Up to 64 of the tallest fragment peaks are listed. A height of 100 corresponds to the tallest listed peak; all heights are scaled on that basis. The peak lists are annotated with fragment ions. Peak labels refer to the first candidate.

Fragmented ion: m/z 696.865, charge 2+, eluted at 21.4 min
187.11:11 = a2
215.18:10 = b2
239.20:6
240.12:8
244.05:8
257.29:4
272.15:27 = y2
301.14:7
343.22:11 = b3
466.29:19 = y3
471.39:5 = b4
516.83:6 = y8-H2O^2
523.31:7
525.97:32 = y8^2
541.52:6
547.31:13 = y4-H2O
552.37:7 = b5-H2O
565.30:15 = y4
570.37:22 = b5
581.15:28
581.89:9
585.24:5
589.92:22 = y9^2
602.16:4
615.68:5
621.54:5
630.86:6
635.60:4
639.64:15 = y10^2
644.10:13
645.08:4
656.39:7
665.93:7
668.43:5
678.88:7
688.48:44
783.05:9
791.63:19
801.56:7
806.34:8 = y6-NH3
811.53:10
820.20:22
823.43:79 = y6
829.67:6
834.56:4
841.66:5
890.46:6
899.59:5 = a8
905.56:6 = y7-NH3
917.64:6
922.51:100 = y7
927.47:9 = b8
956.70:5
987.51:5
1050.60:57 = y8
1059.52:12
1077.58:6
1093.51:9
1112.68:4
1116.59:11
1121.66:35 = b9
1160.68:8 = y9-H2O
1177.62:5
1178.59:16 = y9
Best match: DVQKVEEVH[+57.0215]PR (90%)
Molecular formula: C59H97N19O20 | Monoisotopic mass: 1391.7157 Da | Cleavages seen: 8 of 10 | Precursor neutral mass: 1391.715 Da | Order not shown by the fragments: P10-R11

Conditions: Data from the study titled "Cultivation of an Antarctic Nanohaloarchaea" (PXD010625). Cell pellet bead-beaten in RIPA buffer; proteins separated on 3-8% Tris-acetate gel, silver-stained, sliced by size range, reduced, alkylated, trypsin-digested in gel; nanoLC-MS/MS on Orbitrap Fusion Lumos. Conditions of this sample: run type: fraction series; organism: Candidatus Nanohaloarchaeum antarcticus with Halorubrum lacusprofundi (enrichment co-culture); material: cells (whole cell protein extract); extract: SDS-PAGE gel slice, in-gel trypsin digest; fraction: gel slice below 52 kDa. Protease used: trypsin. The spectra were recorded on Orbitrap Fusion Lumos. Fragment masses are of low resolution, good to about 0.5 m/z.